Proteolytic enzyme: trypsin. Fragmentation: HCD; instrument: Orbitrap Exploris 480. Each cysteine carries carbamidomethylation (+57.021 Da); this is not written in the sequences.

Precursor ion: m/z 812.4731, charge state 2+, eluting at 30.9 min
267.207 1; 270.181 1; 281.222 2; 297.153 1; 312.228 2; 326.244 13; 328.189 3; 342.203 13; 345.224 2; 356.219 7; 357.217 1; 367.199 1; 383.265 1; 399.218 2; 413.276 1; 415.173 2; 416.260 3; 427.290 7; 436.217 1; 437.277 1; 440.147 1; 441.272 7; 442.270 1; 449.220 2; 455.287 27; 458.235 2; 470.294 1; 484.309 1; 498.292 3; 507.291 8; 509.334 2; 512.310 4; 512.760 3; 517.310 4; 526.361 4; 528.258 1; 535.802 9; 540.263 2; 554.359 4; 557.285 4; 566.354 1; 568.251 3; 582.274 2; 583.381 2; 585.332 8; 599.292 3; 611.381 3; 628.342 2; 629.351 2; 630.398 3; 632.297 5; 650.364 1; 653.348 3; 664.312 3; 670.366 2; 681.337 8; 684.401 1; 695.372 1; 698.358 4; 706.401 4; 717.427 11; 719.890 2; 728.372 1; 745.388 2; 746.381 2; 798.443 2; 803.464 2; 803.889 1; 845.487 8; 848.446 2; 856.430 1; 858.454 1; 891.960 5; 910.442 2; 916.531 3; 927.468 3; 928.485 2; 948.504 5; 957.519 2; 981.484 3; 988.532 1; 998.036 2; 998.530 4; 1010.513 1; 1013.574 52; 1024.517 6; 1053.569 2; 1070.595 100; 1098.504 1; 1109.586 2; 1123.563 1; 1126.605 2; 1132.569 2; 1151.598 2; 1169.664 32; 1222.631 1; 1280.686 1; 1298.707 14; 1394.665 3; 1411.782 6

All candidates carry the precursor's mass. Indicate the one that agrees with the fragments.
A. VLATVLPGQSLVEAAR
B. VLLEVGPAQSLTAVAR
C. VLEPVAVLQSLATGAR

Option B. b and y ions matched to peaks: 3 for A, 20 for B and 4 for C.

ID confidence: confident
Labelled peaks: 345.224 is y3+, 416.260 is y4+, 517.310 is y5+, 630.398 is y6+, 717.427 is y7+, 845.487 is y8+, 916.531 is y9+, 1013.574 is y10+, 507.291 is y10++, 1070.595 is y11+, 535.802 is y11++, 1169.664 is y12+, 585.332 is y12++, 1298.707 is y13+, 1411.782 is y14+, 706.401 is y14++, 326.244 is b3+, 455.287 is b4+, 554.359 is b5+, 611.381 is b6+, 498.292 is y10-H2O++, 1053.569 is y11-NH3+, 1280.686 is y13-H2O+, 437.277 is b4-H2O+, 427.290 is a4+, 526.361 is a5+, 583.381 is a6+, 803.464 is precursor-H2O++, 342.203 is int. LEV, 356.219 is int. LLE